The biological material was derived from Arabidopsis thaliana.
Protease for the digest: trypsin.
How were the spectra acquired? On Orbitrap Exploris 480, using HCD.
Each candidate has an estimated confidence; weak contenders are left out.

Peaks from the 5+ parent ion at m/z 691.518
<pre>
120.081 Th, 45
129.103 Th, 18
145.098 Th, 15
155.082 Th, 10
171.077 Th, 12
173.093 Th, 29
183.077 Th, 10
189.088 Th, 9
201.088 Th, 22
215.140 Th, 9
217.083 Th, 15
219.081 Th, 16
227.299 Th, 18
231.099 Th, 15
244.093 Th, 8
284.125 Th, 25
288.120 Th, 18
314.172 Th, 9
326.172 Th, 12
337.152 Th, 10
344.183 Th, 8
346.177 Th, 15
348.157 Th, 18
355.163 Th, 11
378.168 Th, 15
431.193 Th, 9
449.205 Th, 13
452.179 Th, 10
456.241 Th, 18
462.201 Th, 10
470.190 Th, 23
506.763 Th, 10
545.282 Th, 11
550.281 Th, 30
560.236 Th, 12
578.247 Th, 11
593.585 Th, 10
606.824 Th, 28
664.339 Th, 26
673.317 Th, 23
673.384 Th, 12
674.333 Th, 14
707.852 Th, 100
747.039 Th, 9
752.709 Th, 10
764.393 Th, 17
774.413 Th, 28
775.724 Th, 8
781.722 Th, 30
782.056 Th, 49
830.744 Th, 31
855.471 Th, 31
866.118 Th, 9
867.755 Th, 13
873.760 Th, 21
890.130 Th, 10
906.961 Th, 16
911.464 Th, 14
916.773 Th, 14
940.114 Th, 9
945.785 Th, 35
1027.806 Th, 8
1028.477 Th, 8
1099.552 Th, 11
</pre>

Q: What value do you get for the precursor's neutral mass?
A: 3452.554 Da, the result of (m/z minus 1.00728) times 5.

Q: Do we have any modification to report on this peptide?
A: None.

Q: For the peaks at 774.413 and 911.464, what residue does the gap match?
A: The residue matching the gap of 137.051 is histidine (H), residue mass 137.059.

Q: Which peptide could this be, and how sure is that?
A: {"EATADMSEEFSEGEKGDIISDISTHGESTKPR": 0.99}

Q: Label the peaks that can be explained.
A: 120.081: F immonium, 171.077: internal ST-H2O, 173.093: a(2)+, 183.077: b(2)-H2O+, 189.088: internal ST, 201.088: b(2)+, 217.083: internal SE, 219.081: internal MS, 284.125: b(3)-H2O+, 288.120: internal TAD, 355.163: b(4)-H2O+, 456.241: y(8)++, 470.190: b(5)-H2O+, 506.763: y(9)++, 550.281: y(10)++, 606.824: y(11)++, 664.339: y(12)++, 707.852: y(13)++, 752.709: y(21)+++, 764.393: y(14)++, 774.413: y(7)+, 781.722: y(22)+++, 782.056: y(22)+++ 13C, 830.744: y(23)+++, 873.760: y(24)+++, 906.961: y(17)++, 911.464: y(8)+, 916.773: y(25)+++, 945.785: y(26)+++, 1027.806: y(28)+++, 1099.552: y(10)+